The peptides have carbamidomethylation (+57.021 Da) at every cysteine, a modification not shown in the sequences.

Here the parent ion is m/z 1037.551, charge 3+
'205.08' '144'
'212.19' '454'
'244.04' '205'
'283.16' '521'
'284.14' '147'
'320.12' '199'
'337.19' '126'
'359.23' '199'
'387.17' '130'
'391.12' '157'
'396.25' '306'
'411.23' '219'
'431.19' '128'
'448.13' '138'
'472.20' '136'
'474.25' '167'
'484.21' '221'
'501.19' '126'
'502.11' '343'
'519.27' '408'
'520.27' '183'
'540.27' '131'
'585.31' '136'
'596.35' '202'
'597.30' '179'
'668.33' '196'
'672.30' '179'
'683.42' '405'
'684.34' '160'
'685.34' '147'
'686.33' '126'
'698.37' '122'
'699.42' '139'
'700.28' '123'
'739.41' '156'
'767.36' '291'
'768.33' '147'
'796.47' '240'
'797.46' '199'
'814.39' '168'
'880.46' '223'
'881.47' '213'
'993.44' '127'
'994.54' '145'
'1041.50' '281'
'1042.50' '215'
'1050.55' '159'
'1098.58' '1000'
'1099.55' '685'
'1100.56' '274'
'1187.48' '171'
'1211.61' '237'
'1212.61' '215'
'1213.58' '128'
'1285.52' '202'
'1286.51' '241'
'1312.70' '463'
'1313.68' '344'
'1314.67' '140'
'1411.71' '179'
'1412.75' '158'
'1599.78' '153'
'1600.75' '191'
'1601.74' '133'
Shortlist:
- GFDQAPVVDEAGVILGMVTLGNMLSSLLAGK[Label:13C(6)15N(2)]	very strong, 99%
Modified residues: a heavy SILAC label on K31
Monoisotopic mass: 3109.6283 Da
Bonds covered: 18 of 30
Protein match: Cystathionine beta-synthase (CBS, P35520)
Organism: Homo sapiens
Neutral mass: 3109.631 Da
Peak annotations: y11 at 1098.58 | y11 M+1 at 1099.55 | y3 at 283.16 | y13 at 1312.70 | y2 at 212.19 | b5 at 519.27 | y7 at 683.42 | y13 M+1 at 1313.68 | b5-NH3 at 502.11 | y4 at 396.25 | y10 at 1041.50 | y8 at 796.47 | y12 at 1211.61 | y12 M+1 at 1212.61 | y10 M+1 at 1042.50 | b13 at 1285.52 | y6 at 596.35 | b3 at 320.12 | b5 M+1 at 520.27 | y14 at 1411.71 | b8 at 814.39 | y7 M+1 at 684.34 | y14 M+1 at 1412.75 | y16 at 1599.78 | b2 at 205.08 | b4 at 448.13 | b4-NH3 at 431.19 | b5-H2O at 501.19 | b7-NH3 at 698.37

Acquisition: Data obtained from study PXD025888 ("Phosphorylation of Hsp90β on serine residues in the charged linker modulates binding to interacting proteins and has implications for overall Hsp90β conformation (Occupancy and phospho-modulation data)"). Taxon: Homo sapiens. Data were collected on Orbitrap Fusion. Fragments were measured at unit resolution, so match them within 0.5 m/z.